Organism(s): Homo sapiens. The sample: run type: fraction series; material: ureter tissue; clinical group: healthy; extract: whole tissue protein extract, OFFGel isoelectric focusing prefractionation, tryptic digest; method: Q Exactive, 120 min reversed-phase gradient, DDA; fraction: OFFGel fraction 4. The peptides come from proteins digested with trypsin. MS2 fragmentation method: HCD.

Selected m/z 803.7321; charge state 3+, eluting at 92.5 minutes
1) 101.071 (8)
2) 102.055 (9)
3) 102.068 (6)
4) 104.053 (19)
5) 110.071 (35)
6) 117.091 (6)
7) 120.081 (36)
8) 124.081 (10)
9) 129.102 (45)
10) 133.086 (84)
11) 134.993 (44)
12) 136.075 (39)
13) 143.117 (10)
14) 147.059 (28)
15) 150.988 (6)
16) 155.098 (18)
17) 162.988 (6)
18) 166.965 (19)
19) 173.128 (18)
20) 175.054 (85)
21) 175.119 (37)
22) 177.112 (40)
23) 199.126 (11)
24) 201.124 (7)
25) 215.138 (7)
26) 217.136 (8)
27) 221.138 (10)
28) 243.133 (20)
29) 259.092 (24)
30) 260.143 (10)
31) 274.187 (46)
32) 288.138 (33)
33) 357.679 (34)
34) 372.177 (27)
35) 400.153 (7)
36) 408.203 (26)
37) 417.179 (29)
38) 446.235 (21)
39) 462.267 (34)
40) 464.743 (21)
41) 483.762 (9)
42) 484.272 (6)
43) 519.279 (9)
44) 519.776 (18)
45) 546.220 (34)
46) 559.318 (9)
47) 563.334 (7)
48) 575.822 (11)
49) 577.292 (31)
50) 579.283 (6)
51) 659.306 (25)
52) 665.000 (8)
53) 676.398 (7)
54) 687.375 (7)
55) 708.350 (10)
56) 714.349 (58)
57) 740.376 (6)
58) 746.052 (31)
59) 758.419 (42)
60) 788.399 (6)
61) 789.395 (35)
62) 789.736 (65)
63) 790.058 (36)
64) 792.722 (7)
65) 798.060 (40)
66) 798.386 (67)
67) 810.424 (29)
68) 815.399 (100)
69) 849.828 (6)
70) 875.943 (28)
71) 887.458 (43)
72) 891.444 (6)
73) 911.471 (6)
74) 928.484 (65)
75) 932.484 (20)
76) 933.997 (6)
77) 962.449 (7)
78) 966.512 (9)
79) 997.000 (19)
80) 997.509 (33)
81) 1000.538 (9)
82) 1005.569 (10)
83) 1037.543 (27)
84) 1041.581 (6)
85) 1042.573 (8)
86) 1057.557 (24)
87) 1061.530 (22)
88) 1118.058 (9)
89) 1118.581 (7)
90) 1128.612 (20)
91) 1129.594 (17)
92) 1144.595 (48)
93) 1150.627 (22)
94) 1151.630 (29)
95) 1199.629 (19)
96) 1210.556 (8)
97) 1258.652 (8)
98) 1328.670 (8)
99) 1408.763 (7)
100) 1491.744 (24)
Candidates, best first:
#1 [Carbamyl]-MLEEIMKYEASILTHDSSIR, 0.99
PTMs: carbamylation on the N-terminus
Molecular formula: C103H169N27O35S2
Theoretical neutral mass: 2408.1716 Da
Cleavages seen: 17 of 19
Protein match: Fibrinogen gamma chain (FGG, P02679)
Residues: 115-134
Organism: Homo sapiens
Neutral mass: 2408.174 Da
Order not fixed by the main ion series: S17-I19
Interpreted peaks: 815.399 -> y7, 175.054 -> b1, 798.386 -> y7-NH3, 928.484 -> y8, 714.349 -> y6, 798.060 -> p-NH3³⁺, 136.075 -> imm. Y, 175.119 -> y1, 110.071 -> imm. H, 789.395 -> b13-NH3²⁺, 357.679 -> y6²⁺, 462.267 -> y4, 546.220 -> b4, 288.138 -> b2, 997.509 -> y17²⁺ isotope, 577.292 -> y5, 417.179 -> b3, 810.424 -> y14²⁺, 147.059 -> a1, 875.943 -> y15²⁺, 372.177 -> int(LEE), 408.203 -> y7²⁺, 659.306 -> b5, 1491.744 -> y13, 259.092 -> int(EE), 1061.530 -> y18²⁺, 464.743 -> y8²⁺, 932.484 -> y16²⁺, 1128.612 -> y10, 243.133 -> int(LE), 1199.629 -> y11, 997.000 -> y17²⁺, 104.053 -> imm. M, 173.128 -> int(SI-CO), 260.143 -> a2, 102.055 -> imm. E, 1210.556 -> b9, 1328.670 -> y12, 201.124 -> int(SI), 215.138 -> int(LT), 1041.581 -> y9, 911.471 -> y8-NH3